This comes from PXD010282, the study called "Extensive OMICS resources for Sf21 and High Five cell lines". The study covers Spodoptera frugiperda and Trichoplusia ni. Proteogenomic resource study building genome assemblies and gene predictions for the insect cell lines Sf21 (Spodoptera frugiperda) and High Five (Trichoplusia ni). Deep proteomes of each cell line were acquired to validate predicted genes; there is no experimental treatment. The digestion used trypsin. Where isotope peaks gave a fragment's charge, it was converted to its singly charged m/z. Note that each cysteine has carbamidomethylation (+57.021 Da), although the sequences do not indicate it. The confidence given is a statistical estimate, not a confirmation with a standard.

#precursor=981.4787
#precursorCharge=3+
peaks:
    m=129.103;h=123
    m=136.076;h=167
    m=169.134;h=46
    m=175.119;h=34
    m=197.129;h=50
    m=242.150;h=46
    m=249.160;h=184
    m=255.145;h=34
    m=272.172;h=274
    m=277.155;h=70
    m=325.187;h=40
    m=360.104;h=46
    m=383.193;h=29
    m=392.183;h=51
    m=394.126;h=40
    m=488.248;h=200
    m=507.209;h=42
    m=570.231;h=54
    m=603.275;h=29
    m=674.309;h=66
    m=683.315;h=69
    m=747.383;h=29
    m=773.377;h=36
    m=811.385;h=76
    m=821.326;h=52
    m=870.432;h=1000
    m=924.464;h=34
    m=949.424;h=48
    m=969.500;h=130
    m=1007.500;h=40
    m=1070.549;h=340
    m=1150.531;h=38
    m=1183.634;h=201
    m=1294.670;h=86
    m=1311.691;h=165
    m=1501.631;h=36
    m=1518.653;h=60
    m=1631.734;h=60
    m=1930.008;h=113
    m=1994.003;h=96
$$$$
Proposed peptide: LYDDEGQKPPM[Oxidation]NNIQITVPVADSEPR
Estimated probability: 99%
Modified residues: oxidation on M11; Theoretical neutral mass: 2941.4128 Da; Mass error: +0.5 ppm; Neutral mass: 2941.414 Da
Fragment assignments: [(136.076, "immonium Y"), (169.134, "int VP-CO"), (175.119, "y1"), (197.129, "int VP"), (242.150, "int IQ"), (249.160, "a2"), (255.145, "y2-NH3"), (272.172, "y2"), (277.155, "b2"), (360.104, "int DDE"), (383.193, "int PVAD"), (392.183, "b3"), (394.126, "int YDD"), (488.248, "y4"), (507.209, "b4"), (570.231, "int PPM[Oxidation]NN"), (603.275, "y5"), (674.309, "y6"), (683.315, "int PPM[Oxidation]NNI"), (773.377, "y7"), (821.326, "b7"), (870.432, "y8"), (949.424, "b8"), (969.500, "y9"), (1070.549, "y10"), (1183.634, "y11"), (1294.670, "y12-NH3"), (1311.691, "y12"), (1501.631, "b13-NH3"), (1518.653, "b13"), (1631.734, "b14"), (1930.008, "y18-CH4SO"), (1994.003, "y18")]